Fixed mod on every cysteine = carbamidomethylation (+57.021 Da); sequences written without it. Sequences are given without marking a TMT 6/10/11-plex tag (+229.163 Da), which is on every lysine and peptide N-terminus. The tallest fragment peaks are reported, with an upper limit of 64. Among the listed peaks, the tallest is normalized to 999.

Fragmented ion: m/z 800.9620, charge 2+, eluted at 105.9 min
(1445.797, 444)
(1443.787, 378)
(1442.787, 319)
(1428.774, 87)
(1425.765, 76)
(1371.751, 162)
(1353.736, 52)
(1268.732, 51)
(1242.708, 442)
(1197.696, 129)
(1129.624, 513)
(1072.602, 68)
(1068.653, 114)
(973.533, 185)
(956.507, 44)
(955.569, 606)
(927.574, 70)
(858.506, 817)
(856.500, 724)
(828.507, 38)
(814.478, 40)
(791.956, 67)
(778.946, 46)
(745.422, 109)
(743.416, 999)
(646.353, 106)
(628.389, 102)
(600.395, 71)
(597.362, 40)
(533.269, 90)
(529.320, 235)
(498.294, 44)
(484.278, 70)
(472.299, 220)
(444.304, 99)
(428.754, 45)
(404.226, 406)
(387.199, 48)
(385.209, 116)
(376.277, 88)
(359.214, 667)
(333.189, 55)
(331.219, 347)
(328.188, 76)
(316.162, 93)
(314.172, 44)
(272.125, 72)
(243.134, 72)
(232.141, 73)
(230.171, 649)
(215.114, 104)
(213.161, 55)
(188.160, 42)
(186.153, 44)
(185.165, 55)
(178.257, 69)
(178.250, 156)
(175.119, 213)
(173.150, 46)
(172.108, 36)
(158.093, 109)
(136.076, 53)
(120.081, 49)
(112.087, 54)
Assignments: 175.119 y1; 232.141 y2; 333.189 y3; 404.226 y4; 533.269 y5; 646.353 y6; 745.422 y7; 858.506 y8; 973.533 y9; 1072.602 y10; 1129.624 y11; 1242.708 y12; 359.214 b1; 472.299 b2; 529.320 b3; 628.389 b4; 743.416 b5; 856.500 b6; 955.569 b7; 1068.653 b8; 1197.696 b9; 1268.732 b10; 158.093 y1-NH3; 215.114 y2-NH3; 316.162 y3-NH3; 387.199 y4-NH3; 956.507 y9-NH3; 331.219 a1; 444.304 a2; 600.395 a4; 828.507 a6; 927.574 a7; 791.956 precursor-H2O^2+; 185.165 LV-CO internal; 213.161 LV internal; 243.134 IE internal; 272.125 GVD internal; 314.172 IEA internal; 328.188 VDL internal; 385.209 LGVD internal; 112.087 imm. R-NH3; 230.171 tag ion
Candidate: ELGVDLVIEATGR
How sure: 0.99
PTMs: only the fixed ones
Chemical formula: C67[13C]4H122N17[15N]O23
Mass error: +3.7 ppm
Explained intensity: 79%
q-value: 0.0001
Taxon: Desulfitobacterium hafniense

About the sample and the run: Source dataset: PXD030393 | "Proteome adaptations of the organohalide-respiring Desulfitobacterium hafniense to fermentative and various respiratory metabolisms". This one is from Desulfitobacterium hafniense DCB-2. Experimental condition: strain: DCB-2; material: cells; extract: OFF-Gel peptide fraction; fraction: 01. Enzyme used for proteolysis: trypsin. Precursors were fragmented using HCD; instrument: Orbitrap Fusion Lumos.